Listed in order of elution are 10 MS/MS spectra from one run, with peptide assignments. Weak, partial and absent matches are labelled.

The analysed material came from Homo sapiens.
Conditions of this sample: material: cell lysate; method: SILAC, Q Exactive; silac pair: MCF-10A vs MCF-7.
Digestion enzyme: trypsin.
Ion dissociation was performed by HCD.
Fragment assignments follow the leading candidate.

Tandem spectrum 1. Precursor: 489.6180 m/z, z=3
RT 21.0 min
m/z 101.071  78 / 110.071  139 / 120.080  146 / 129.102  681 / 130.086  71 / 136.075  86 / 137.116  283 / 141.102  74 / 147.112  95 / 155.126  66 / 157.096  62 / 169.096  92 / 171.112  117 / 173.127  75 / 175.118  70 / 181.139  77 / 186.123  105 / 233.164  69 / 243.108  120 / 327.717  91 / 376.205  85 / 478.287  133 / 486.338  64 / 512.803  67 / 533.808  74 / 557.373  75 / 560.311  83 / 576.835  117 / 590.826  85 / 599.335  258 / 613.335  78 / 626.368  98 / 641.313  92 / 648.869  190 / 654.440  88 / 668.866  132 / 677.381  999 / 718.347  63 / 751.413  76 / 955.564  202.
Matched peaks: y1 = 147.112; y8 = 955.564; y8^2+ = 478.287; y10^2+ = 599.335; y11^2+ = 648.869; y12^2+ = 677.381; b2 = 171.112; y1-H2O = 129.102; y1-NH3 = 130.086; y10-NH3^2+ = 590.826; y12-NH3^2+ = 668.866; int GV = 157.096; int NQ = 243.108; imm(Q) = 101.071
Ranking:
1) IGVNQPKRIENAK (confidence 0.90)
Formula: C63H111N21O19
Precursor mass error: -3.0 ppm
Protein: T-complex protein 1 subunit beta (CCT2, P78371)
Protein positions: 224-236

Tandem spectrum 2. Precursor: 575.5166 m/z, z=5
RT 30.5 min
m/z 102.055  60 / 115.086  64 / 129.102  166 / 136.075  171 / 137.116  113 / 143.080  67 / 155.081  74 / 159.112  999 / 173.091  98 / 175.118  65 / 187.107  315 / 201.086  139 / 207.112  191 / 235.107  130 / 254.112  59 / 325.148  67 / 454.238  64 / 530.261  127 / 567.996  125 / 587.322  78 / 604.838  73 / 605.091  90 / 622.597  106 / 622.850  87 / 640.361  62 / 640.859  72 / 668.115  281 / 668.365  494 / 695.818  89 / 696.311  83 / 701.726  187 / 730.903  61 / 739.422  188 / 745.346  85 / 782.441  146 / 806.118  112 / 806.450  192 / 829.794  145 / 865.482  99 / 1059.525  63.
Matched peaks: y1 = 175.118; y12^2+ = 730.903; y14^3+ = 567.996; y18^3+ = 701.726; y19^3+ = 739.422; y20^3+ = 782.441; y21^3+ = 806.118; y22^3+ = 829.794; b2 = 187.107; a2 = 159.112; imm(E) = 102.055; y21^3+ 13C = 806.450
Ranking:
1) SVEAAAELSAKDLKEKKEKVEEKASR (confidence 0.90)
Formula: C122H213N35O44
Precursor mass error: -1.4 ppm
Protein: Parathymosin (PTMS, P20962)
Protein positions: 5-30

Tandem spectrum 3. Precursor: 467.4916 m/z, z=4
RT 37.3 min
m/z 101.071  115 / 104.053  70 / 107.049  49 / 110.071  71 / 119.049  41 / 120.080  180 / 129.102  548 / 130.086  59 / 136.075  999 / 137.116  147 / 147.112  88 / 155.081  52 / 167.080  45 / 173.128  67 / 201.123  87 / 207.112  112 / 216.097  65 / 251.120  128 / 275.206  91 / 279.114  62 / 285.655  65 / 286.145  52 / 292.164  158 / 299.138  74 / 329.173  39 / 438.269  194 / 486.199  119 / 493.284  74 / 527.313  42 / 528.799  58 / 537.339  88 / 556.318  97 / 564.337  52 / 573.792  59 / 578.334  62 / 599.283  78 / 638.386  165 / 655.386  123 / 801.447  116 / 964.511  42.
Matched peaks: y1 = 147.112; y2 = 275.206; y3 = 438.269; y4 = 537.339; y5 = 638.386; y6 = 801.447; y7 = 964.511; y1-H2O = 129.102; y1-NH3 = 130.086; y9-NH3^2+ = 573.792; b4-NH3 = 486.199; b5-NH3 = 599.283; a1 = 101.071; int IS-CO = 173.128; int IS = 201.123; int SQ = 216.097; int YK = 292.164; imm(M) = 104.053; imm(Y) = 136.075
Ranking:
1) QMKDISQAYYTVYKK at M+1 (confidence 0.90)
Formula: C85H132N20O25S
Protein: Annexin A3 (ANXA3, P12429)
Protein positions: 124-138

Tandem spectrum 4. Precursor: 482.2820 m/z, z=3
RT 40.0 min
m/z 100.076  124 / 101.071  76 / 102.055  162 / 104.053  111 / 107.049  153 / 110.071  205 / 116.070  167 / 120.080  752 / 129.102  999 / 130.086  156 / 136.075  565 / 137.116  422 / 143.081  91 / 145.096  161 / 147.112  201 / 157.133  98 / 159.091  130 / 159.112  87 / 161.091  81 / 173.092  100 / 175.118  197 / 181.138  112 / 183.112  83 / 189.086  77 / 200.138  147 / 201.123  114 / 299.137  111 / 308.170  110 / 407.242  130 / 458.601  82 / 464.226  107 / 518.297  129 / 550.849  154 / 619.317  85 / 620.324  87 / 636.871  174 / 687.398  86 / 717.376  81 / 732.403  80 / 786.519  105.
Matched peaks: y1 = 147.112; y7 = 786.519; y9^2+ = 550.849; y11^2+ = 636.871; y12^2+ = 687.398; y12^3+ = 458.601; b2 = 173.092; y1-H2O = 129.102; y1-NH3 = 130.086; a2 = 145.096; imm(W) = 159.091
Ranking:
1) ATGDWKGLRITVK (confidence 0.90)
Formula: C65H109N19O18
Precursor mass error: +3.0 ppm
Protein: Large ribosomal subunit protein uL11 (RPL12, P30050)
Protein positions: 49-61

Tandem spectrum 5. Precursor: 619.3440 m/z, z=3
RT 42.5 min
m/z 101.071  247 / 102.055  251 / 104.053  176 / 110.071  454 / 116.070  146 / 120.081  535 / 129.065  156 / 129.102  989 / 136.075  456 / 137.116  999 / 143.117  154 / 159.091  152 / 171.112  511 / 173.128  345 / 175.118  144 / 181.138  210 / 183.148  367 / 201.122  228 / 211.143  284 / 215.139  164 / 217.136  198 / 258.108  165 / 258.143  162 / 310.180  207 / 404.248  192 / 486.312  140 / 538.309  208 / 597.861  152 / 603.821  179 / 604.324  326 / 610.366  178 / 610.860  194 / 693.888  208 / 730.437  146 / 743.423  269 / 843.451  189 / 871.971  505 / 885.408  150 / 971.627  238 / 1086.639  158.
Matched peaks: y3 = 404.248; y6 = 730.437; y8 = 971.627; y8^2+ = 486.312; y9 = 1086.639; y11^2+ = 693.888; y12^2+ = 743.423; y14^2+ = 843.451; y15^2+ = 871.971; b2 = 171.112; b8 = 885.408; y1-H2O = 129.102; y2-H2O = 258.143; a2 = 143.117; int GAE = 258.108; imm(E) = 102.055; imm(H) = 110.071; imm(Y) = 136.075
Ranking:
1) IGAEVYHN(+0.98)LKNVIKEK (confidence 0.99)
Formula: C84H138N22O25
Precursor mass error: -5.5 ppm
Protein: Alpha-enolase (ENO1, P06733)
Protein positions: 184-199

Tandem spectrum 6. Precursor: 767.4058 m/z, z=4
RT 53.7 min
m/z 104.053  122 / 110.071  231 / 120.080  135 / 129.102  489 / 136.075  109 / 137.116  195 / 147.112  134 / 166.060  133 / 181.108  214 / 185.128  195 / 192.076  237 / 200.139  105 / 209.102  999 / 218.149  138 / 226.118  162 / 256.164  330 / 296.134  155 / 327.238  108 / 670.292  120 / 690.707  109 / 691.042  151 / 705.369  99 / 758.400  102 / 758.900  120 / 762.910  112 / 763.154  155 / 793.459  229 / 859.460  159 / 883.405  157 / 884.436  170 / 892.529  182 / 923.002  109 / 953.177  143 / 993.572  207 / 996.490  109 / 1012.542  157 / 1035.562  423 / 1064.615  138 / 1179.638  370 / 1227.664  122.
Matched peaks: y1 = 147.112; y2 = 218.149; y7 = 884.436; y8 = 1012.542; y16^2+ = 923.002; y18^2+ = 1035.562; y18^3+ = 690.707; y26^3+ = 953.177; b2 = 209.102; b3 = 296.134; b7 = 670.292; b9 = 883.405; b10 = 996.490; y1-H2O = 129.102; y2-H2O = 200.139; a2 = 181.108; int PQ = 226.118; int VGV = 256.164; imm(M) = 104.053; imm(H) = 110.071; imm(F) = 120.080; imm(Y) = 136.075; y18^3+ 13C = 691.042
Ranking:
1) AHSSMVGVNLPQKAGGFLMKKELNYFAK at M+1 (confidence 0.90)
Formula: C139H221N37O37S2
Protein: Phosphoglycerate kinase 1 (PGK1, P00558)
Protein positions: 172-199

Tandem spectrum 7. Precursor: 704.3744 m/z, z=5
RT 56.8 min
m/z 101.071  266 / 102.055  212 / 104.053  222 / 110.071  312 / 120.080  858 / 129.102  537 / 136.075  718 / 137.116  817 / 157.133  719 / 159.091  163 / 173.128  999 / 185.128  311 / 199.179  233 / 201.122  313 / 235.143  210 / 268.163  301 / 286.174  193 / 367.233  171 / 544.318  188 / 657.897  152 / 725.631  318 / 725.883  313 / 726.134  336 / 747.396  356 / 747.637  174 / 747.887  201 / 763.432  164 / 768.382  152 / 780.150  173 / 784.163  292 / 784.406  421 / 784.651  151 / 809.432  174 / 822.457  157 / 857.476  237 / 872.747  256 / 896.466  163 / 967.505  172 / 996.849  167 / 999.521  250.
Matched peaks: y11^2+ = 544.318; y13^2+ = 657.897; y17^2+ = 857.476; y25^3+ = 896.466; b2 = 185.128; b3 = 286.174; b3-H2O = 268.163; b4-H2O = 367.233; b14-H2O^2+ = 747.887; a2 = 157.133; imm(Q) = 101.071; imm(E) = 102.055; imm(H) = 110.071; imm(F) = 120.080; imm(Y) = 136.075
Ranking:
1) AITVFSPDGHLFQVEYAQEAVKKGSTAVGVRGR (confidence 0.60)

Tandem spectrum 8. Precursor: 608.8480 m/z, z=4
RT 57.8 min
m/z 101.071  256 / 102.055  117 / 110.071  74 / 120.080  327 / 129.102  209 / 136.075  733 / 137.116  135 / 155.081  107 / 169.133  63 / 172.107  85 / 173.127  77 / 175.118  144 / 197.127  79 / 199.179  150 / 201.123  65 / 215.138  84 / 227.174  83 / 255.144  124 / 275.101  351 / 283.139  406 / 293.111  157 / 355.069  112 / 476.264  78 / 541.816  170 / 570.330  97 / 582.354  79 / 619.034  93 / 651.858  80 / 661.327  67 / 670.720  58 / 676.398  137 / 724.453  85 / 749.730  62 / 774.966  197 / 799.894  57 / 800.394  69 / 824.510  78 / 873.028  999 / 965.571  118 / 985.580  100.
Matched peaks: y1 = 175.118; y12^2+ = 724.453; y13^2+ = 774.966; y14^2+ = 824.510; y15^2+ = 873.028; y15^3+ = 582.354; y17^2+ = 965.571; y18^3+ = 676.398; b2 = 293.111; b2-H2O = 275.101; a1 = 102.055; int PG = 155.081; int PV-CO = 169.133; int VT-CO = 173.127; int PV = 197.127; int VT = 201.123; int PGQ = 283.139; imm(Q) = 101.071; imm(H) = 110.071; imm(Y) = 136.075
Ranking:
1) (+42.01)-SYIPGQPVTAVVQRVEIHKLR (confidence 0.90)
Formula: C110H182N32O30
Precursor mass error: -2.9 ppm
Protein: Tax1-binding protein 3 (TAX1BP3, O14907)
Protein positions: 2-22

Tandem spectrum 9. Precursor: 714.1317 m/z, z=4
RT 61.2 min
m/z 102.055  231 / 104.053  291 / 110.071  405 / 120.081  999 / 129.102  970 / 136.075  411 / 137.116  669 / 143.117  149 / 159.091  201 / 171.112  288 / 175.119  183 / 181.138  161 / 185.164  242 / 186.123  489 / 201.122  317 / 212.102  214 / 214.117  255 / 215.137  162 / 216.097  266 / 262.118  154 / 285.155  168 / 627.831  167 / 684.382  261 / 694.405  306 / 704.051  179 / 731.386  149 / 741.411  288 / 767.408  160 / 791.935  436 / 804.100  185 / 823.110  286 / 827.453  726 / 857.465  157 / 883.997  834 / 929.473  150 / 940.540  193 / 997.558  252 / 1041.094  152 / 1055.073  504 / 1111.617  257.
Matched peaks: y1 = 175.119; y11^2+ = 627.831; y14^2+ = 791.935; y15^2+ = 827.453; y16^2+ = 883.997; y17^2+ = 940.540; y18^2+ = 997.558; y19^2+ = 1055.073; y20^2+ = 1111.617; y20^3+ = 741.411; y22^3+ = 804.100; y23^3+ = 823.110; b2 = 171.112; b3 = 285.155; a2 = 143.117; int NT = 216.097; imm(M) = 104.053; imm(Y) = 136.075
Ranking:
1) IGNTGGMLDNILASKLYRPGSVAYVSR at M+1 (confidence 0.90)
Formula: C125H206N36O38S
Protein: ATP-citrate synthase (ACLY, P53396)
Protein positions: 636-662

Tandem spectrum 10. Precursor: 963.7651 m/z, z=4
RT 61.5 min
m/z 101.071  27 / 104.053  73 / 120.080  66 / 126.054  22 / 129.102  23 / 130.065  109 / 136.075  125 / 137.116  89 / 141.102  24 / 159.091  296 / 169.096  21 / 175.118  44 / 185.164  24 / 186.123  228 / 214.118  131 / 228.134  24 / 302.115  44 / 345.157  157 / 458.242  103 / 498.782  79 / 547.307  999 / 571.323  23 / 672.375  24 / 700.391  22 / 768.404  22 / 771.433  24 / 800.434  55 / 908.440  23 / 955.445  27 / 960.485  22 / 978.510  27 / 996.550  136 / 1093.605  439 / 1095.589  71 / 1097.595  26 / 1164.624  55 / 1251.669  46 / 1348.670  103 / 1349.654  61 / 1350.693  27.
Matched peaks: y1 = 175.118; y7 = 800.434; y9 = 996.550; y9^2+ = 498.782; y10 = 1093.605; y10^2+ = 547.307; b2 = 214.118; b3 = 345.157; b4 = 458.242; b5 = 571.323; b6 = 672.375; b23^2+ = 1251.669; b7-H2O = 768.404; a2 = 186.123; int AP-CO = 141.102; int AP = 169.096; int IN = 228.134; imm(Q) = 101.071; imm(M) = 104.053; imm(Y) = 136.075; imm(W) = 159.091
Ranking:
1) NVMILTNPVAAKKN(+0.98)VSINTVTYEWAPPVQNQALAR (confidence 0.40)
2) NVMILTNPVAAKKNVSIN(+0.98)TVTYEWAPPVQNQALAR (confidence 0.40)
The fragments leave the site open.
Protein: Testin (TES, Q9UGI8)
Protein positions: 90-124